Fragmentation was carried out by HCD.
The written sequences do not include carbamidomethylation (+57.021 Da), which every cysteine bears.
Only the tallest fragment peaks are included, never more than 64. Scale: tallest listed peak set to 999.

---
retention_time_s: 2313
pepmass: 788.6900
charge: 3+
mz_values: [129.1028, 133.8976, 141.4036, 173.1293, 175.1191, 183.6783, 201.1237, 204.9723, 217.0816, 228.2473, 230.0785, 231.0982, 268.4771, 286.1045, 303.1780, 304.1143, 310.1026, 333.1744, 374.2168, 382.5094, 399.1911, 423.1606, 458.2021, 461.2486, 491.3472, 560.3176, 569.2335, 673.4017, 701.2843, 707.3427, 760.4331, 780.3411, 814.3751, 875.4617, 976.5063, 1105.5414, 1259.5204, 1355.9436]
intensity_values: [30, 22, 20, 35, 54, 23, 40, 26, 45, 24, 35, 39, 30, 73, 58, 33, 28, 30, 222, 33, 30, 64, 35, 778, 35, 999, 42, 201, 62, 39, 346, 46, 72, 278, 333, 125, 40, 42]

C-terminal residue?
Arginine, symbol R.

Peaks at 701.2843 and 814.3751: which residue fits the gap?
The residue matching the gap of 113.0908 is leucine or isoleucine (L/I), residue mass 113.0841.

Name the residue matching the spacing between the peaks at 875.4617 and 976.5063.
With a residue mass of 101.0477, threonine (T) matches the gap of 101.0446.

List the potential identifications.
#1 AGGGSQENLDNDTETDSLVSAQR: 90%

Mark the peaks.
173.13	internal SL-CO
175.12	y1
201.12	internal SL
217.08	internal DT
230.08	internal DN
231.10	internal TE
286.10	internal TDS-H2O
303.18	y2
304.11	internal TDS
374.22	y3
458.20	b6
461.25	y4
560.32	y5
569.23	b7-H2O
673.40	y6
701.28	b8
760.43	y7
814.38	b9
875.46	y8
976.51	y9
1105.54	y10
1259.52	b13

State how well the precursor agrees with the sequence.
Against the calculated m/z of 788.6897, the error is +0.4 ppm.

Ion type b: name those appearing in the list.
b6, b8, b9 and b13.

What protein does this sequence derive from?
Segment polarity protein dishevelled homolog DVL-3 (DVL3, Q92997), residues 121 to 143.

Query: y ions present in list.
y1, y2, y3, y4, y5, y6, y7, y8, y9 and y10.